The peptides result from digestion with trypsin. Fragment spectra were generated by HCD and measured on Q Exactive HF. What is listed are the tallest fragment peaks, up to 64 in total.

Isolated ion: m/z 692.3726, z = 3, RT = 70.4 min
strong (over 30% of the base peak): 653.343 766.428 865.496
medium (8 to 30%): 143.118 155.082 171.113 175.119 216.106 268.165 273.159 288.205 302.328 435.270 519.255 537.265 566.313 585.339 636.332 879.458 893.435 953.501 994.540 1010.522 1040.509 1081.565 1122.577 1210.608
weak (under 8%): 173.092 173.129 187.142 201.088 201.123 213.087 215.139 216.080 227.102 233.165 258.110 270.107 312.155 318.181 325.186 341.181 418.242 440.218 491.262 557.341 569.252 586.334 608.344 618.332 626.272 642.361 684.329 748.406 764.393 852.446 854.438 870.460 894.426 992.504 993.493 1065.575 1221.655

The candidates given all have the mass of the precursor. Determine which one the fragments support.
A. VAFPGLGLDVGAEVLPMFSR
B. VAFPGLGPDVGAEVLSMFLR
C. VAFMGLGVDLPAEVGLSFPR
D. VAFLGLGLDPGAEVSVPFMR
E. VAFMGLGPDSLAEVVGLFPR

Choice B, VAFPGLGPDVGAEVLSMFLR.

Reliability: firm
Assigned peaks: a2 = 143.118, PG internal = 155.082, b2 = 171.113, AE-CO internal = 173.092, LS-CO internal = 173.129, y1 = 175.119, AE internal = 201.088, LS internal = 201.123, PD internal = 213.087, GAE internal = 258.110, PGL internal = 268.165, GPD internal = 270.107, y2 = 288.205, PDV internal = 312.155, b3 = 318.181, PGLG internal = 325.186, y3-NH3 = 418.242, y3 = 435.270, PGLGPD internal = 537.265, a6 = 557.341, y4 = 566.313, PDVGAE internal = 569.252, b6 = 585.339, b7 = 642.361, y5 = 653.343, y6 = 766.428, b9 = 854.438, y7 = 865.496, y17-H2O^2 = 870.460, y17^2 = 879.458, b10 = 953.501, y8 = 994.540, b11 = 1010.522, y9 = 1065.575, b12 = 1081.565, b13 = 1210.608, y11 = 1221.655